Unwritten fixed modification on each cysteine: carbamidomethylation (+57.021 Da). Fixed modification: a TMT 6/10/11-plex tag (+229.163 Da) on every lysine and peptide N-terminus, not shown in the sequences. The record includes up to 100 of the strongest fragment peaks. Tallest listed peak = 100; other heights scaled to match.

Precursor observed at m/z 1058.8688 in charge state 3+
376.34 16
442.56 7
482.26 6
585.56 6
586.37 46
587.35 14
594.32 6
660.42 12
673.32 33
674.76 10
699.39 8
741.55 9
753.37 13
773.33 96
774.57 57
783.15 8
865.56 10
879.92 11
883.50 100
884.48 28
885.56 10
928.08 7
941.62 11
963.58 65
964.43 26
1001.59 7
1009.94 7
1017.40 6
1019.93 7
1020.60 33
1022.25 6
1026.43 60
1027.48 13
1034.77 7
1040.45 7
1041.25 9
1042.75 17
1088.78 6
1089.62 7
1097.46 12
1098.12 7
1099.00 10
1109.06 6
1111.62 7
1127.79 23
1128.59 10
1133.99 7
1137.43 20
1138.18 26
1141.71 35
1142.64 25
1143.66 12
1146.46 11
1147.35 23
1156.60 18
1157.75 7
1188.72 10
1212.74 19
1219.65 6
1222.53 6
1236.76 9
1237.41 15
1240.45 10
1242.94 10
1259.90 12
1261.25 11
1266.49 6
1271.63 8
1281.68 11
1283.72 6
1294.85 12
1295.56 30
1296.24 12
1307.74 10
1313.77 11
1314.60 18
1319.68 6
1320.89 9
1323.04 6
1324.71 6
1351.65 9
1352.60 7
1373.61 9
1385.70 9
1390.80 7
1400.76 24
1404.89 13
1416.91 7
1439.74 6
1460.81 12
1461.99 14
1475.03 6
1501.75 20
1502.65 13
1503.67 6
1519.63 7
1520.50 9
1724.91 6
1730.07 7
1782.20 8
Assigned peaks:
- 376.34: y1
- 586.37: y3
- 673.32: y4
- 883.50: y6
- 1156.60: y9
- 1271.63: y10
- 1400.76: y11
- 1017.40: y16(2+)
- 660.42: b4
- 773.33: b5
- 941.62: b7
- 1141.71: b9
- 1313.77: b11
- 1460.81: b12
- 1009.94: b16(2+)
- 1295.56: b22(2+)
- 865.56: y6-H2O
- 1097.46: b19-H3PO4(2+)
- 1137.43: b19-H2O(2+)
- 1351.65: b24-H3PO4(2+)
- 1146.46: b19(2+) or b20-H3PO4(2+)
- 1026.43: prec-H3PO4(3+)
- 587.35: y3 13C
- 884.48: y6 13C
- 1142.64: b9 13C
- 1157.75: y9 13C
Leading candidate: SDVEIPATVTAFS[+79.9663]FEDDSAPLSPLK, 45%; else SDVEIPATVTAFSFEDDSAPLS[+79.9663]PLK, 25%; else SDVEIPATVTAFSFEDDS[+79.9663]APLSPLK, 25%
Protein's organism: Mus musculus
Observed mass: 3173.585 Da

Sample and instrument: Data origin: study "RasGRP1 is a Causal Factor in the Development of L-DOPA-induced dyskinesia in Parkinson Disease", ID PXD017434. Organism: Mus musculus. Sample conditions: material: striatum; treatment: L-DOPA; extract: phosphopeptide enrichment (Fe-NTA). The protease used was trypsin. Spectra were recorded on Orbitrap Fusion using CID fragmentation. Fragments were measured at unit resolution, so match them within 0.5 m/z.